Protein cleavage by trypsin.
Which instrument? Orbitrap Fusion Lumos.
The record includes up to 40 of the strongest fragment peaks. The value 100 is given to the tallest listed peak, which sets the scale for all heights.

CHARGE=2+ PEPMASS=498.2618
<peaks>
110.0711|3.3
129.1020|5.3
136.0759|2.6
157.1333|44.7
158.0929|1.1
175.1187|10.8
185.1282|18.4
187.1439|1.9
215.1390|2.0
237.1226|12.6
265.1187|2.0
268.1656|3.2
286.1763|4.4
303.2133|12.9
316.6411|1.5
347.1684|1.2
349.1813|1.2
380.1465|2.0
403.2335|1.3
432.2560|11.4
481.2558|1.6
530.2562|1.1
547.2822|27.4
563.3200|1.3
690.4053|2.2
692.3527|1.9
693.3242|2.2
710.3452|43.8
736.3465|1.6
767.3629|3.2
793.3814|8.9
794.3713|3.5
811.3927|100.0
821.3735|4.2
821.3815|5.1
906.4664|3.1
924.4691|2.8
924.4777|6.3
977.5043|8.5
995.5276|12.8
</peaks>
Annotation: 175.1187 y1 +R; 303.2133 y2 +K; 432.2560 y3 +E; 547.2822 y4 +D; 710.3452 y5 +Y; 811.3927 y6 +T; 924.4777 y7 +L; 185.1282 b2 +AL; 286.1763 b3 +T; 158.0929 y1-NH3; 530.2562 y4-NH3; 693.3242 y5-NH3; 793.3814 y6-H2O; 794.3713 y6-NH3; 906.4664 y7-H2O; 268.1656 b3-H2O; 157.1333 a2; 187.1439 internal-LT-CO; 215.1390 internal-LT; 237.1226 internal-TY-CO; 265.1187 internal-TY; 380.1465 internal-TYD; 136.0759 Y immonium
Top hit: ALTYDEKR
Probability correct: 0.99
Other possibilities: nothing close
Theoretical neutral mass: 994.5084 Da | Error: +0.7 ppm | Explained intensity: 85% | Cleavages seen: 7 of 7 | Order taken from the database: none